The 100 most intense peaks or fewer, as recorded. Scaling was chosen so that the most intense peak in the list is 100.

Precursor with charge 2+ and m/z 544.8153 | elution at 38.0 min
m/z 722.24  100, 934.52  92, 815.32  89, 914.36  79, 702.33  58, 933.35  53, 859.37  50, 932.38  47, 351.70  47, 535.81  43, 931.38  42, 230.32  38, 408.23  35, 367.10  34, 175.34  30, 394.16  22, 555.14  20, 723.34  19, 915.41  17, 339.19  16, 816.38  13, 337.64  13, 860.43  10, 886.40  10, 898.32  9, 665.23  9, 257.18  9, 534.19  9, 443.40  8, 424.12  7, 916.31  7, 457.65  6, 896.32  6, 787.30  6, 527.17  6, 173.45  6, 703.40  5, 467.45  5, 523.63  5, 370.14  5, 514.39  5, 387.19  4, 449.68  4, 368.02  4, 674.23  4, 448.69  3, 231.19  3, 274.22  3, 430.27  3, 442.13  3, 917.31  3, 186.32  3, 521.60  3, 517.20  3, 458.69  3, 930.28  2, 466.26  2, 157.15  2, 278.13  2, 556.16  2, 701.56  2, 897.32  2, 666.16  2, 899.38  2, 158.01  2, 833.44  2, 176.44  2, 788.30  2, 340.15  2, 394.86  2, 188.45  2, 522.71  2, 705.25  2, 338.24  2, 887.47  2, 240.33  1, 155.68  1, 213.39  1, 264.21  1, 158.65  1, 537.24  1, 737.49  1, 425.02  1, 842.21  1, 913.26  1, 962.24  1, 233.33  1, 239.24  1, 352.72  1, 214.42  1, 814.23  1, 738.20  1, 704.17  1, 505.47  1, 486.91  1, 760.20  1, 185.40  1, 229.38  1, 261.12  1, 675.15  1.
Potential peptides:
- (tmt)-HGMFLVR	99%
Mods: a TMT 6/10/11-plex tag on the N-terminus | Molecular formula: C47[13C]4H82N13[15N]O10S | Calculated mass: 1087.6164 Da | Mass error: -0.3 ppm | Bond coverage: 6 of 6 | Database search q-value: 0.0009 | Protein: Crk-like protein (CRKL, P46109) | Species: Homo sapiens
Ion assignments: y2 (274.22), y3 (387.19), y4 (534.19), y5 (665.23), y6 (722.24), b1 (367.10), b2 (424.12), b3 (555.14), b4 (702.33), b4 2+ (351.70), b5 (815.32), b5 2+ (408.23), b6 (914.36), y3-NH3 (370.14), y4-NH3 (517.20), b6-H2O (896.32), a1 (339.19), a3 (527.17), a4 (674.23), a5 (787.30), a6 (886.40), precursor-H2O 2+ (535.81), b1 iso1 (368.02), b2 iso1 (425.02), b3 iso1 (556.16), y5 iso1 (666.16), b4 iso1 (703.40), y6 iso1 (723.34), b5 iso1 (816.38), b6-H2O iso1 (897.32), b6 iso1 (915.41)

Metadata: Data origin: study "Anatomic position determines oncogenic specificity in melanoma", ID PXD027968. Material from Homo sapiens was analysed. Digestion: trypsin. Fragmentation: CID; instrument: Orbitrap Fusion Lumos. MS2 resolution: low (0.5 m/z tolerance).